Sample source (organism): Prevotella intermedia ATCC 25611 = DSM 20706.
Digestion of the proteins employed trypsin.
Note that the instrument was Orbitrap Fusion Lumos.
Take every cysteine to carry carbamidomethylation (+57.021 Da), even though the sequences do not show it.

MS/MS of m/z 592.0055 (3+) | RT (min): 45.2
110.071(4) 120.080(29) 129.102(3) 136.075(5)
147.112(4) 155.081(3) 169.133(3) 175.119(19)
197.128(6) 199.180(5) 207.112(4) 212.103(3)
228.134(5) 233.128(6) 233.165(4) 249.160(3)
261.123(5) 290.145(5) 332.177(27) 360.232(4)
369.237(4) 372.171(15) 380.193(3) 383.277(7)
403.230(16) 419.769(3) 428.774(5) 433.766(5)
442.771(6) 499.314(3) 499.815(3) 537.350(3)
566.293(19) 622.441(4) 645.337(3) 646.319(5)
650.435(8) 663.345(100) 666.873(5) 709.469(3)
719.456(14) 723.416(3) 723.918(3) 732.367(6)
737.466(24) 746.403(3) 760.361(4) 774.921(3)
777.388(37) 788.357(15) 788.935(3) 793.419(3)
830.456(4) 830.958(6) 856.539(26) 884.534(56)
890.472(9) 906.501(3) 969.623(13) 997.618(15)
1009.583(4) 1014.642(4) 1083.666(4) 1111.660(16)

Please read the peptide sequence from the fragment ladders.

Taking the precursor at m/z 592.0055 with its charge of 3+, we get a neutral mass of 1772.995 Da.

y series, read from the C-terminus, beginning at water plus a proton (19.018):
y1 175.119: +156.101 = R
y2 290.145: +115.026 = D
y3 403.230: +113.085 = L/I
y4 566.293: +163.063 = Y
y5 663.345: +97.052 = P
y6 777.388: +114.043 = N
y7 890.472: +113.084 = L/I
MH+ minus the last y ion: 883.53 = an unread stretch

b ladder, starting at 1.007 for a proton, read from the N-terminus:
b? 383.277: +382.270 = an unread stretch
b? 537.350: +154.073 = tentatively G + P, order unknown
b? 650.435: +113.085 = L/I
b? 737.466: +87.031 = S
b? 884.534: +147.068 = F
b? 997.618: +113.084 = L/I
b? 1111.660: +114.042 = N

Combined: <382.270><154.073>LSFLNPYLDR. These steps give only the mass of each gap. Mass does not tell L from I, so L stands for either.

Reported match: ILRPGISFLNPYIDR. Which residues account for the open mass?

ILR weighs 382.269, for the gap of 382.270.
PG weighs 154.074, for the gap of 154.073.
The whole peptide comes to 1772.994 Da, against 1772.995 measured.

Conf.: 0.99
Fragment assignments: 120.080 is imm(F) | 136.075 is imm(Y) | 155.081 is internal-PG | 175.119 is y1 | 199.180 is a2 | 212.103 is internal-NP | 228.134 is internal-LN | 233.128 is internal-PY-CO | 261.123 is internal-PY | 290.145 is y2 | 332.177 is y5²⁺ | 360.232 is b7-H2O²⁺ | 369.237 is b7²⁺ | 380.193 is y6-H2O²⁺ | 383.277 is b3 | 403.230 is y3 | 433.766 is b8-H2O²⁺ | 442.771 is b8²⁺ | 499.314 is b9²⁺ | 499.815 is b9²⁺ 13C | 537.350 is b5 | 566.293 is y4 | 622.441 is a6 | 645.337 is y5-H2O | 646.319 is y5-NH3 | 650.435 is b6 | 663.345 is y5 | 709.469 is a7 | 719.456 is b7-H2O | 737.466 is b7 | 760.361 is y6-NH3 | 777.388 is y6 | 830.958 is y14²⁺ | 856.539 is a8 | 884.534 is b8 | 890.472 is y7 | 969.623 is a9 | 997.618 is b9 | 1083.666 is a10 | 1111.660 is b10